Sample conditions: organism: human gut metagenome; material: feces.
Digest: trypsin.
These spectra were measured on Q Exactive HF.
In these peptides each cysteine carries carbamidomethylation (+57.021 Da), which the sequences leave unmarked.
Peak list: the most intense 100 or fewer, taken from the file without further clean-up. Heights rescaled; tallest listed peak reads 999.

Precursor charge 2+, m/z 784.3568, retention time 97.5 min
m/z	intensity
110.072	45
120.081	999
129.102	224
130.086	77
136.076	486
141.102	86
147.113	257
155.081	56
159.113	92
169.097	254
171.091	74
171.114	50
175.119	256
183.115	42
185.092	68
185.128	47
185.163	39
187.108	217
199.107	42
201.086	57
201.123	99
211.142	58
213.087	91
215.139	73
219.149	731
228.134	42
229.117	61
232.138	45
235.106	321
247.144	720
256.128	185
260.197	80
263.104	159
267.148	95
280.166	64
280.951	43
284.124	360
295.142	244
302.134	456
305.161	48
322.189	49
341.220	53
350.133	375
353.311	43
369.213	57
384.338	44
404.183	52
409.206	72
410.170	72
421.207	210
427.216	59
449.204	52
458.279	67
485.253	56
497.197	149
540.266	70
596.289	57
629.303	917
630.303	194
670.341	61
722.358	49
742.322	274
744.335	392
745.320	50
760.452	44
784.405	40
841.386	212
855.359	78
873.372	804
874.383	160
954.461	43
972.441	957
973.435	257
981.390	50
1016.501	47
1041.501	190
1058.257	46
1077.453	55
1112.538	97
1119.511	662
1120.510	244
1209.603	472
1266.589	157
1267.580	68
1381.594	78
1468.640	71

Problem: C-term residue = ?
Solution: R (arginine).

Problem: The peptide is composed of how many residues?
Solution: Its length is 13 residues.

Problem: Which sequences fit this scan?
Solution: VSDFFVEDGSYFR
Confidence: very high

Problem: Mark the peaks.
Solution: 120.081 (immonium F), 136.076 (immonium Y), 159.113 (a2), 169.097 (b2-H2O), 175.119 (y1), 187.108 (b2), 201.123 (VE-CO internal), 229.117 (VE internal), 235.106 (DF-CO internal), 263.104 (DF internal), 267.148 (FF-CO internal), 284.124 (b3-H2O), 295.142 (FF internal), 302.134 (b3), 305.161 (y2-NH3), 322.189 (y2), 350.133 (SDF internal), 410.170 (DFF internal), 421.207 (a4), 449.204 (b4), 485.253 (y3), 497.197 (SDFF internal), 629.303 (y5), 630.303 (y5 M+1), 744.335 (y6), 855.359 (y7-H2O), 873.372 (y7), 874.383 (y7 M+1), 972.441 (y8), 973.435 (y8 M+1), 1119.511 (y9), 1120.510 (y9 M+1), 1266.589 (y10), 1267.580 (y10 M+1), 1381.594 (y11), 1468.640 (y12)
Likely interfering peptide: VFIPASLVSDTYEK (2+, m/z 784.91): 147.113 (y1), 247.144 (b2), 540.266 (y4), 742.322 (y6), 841.386 (y7), 1041.501 (y9), 1112.538 (y10), 1209.603 (y11)